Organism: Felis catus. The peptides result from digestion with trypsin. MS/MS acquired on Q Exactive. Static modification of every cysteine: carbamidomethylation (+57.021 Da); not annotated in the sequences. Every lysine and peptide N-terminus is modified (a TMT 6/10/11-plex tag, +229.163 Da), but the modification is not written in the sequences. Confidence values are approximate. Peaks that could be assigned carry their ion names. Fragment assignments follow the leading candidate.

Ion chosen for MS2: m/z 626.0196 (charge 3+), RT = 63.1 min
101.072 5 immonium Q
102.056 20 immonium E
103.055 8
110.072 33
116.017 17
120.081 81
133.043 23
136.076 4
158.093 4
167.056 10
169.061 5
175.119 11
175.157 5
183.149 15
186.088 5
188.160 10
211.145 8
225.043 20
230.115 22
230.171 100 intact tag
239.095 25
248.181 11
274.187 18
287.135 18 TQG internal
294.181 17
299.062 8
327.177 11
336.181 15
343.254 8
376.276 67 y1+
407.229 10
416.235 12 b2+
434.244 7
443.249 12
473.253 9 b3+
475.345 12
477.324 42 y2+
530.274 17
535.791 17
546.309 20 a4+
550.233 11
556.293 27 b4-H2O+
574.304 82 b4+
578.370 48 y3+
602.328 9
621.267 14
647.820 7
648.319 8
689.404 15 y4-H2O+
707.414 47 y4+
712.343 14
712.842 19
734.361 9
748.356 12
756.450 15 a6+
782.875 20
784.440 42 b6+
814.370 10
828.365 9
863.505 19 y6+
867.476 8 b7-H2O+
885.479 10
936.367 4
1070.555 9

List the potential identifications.
1) ADGTPITQGVETTK, 99%

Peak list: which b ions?
b2, b3, b4 and b6.

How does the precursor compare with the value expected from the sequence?
The theoretical value, m/z 626.0191, yields a relative error of +0.8 ppm.